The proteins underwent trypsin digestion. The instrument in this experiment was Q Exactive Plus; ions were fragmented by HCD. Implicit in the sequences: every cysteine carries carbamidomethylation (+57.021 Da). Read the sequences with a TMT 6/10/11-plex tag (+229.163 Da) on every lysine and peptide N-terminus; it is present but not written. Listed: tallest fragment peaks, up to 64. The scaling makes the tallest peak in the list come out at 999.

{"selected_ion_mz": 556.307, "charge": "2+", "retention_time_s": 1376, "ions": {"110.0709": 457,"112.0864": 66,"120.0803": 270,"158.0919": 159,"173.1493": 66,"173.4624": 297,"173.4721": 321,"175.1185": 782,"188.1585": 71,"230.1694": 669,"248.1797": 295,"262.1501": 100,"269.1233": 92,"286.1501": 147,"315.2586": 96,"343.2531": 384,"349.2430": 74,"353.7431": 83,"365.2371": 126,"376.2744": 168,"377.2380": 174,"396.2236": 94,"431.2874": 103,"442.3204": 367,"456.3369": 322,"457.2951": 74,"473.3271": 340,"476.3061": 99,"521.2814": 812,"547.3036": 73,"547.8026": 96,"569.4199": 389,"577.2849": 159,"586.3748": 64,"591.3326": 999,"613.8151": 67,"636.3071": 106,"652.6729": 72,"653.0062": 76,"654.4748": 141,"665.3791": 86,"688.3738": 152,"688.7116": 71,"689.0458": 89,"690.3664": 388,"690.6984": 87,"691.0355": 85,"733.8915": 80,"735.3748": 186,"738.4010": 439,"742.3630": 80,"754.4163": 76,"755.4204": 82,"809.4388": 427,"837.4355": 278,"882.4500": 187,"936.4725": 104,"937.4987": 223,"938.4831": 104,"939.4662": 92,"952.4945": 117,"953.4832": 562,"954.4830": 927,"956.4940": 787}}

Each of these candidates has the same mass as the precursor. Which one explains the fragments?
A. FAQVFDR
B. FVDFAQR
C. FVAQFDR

Pick B, FVDFAQR. Counting the matched b and y ions gives 4 for A, 10 for B and 6 for C.

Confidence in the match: confident
Assigned peaks: 112.0864 is imm. R-NH3, 120.0803 is imm. F, 158.0919 is y1-NH3+, 175.1185 is y1+, 230.1694 is tag ion, 286.1501 is y2-NH3+, 349.2430 is a1+, 377.2380 is b1+, 476.3061 is b2+, 521.2814 is y4+, 547.3036 is precursor-H2O++, 547.8026 is precursor-H2O++ iso1, 591.3326 is b3+, 636.3071 is y5+, 735.3748 is y6+, 738.4010 is b4+, 809.4388 is b5+, 937.4987 is b6+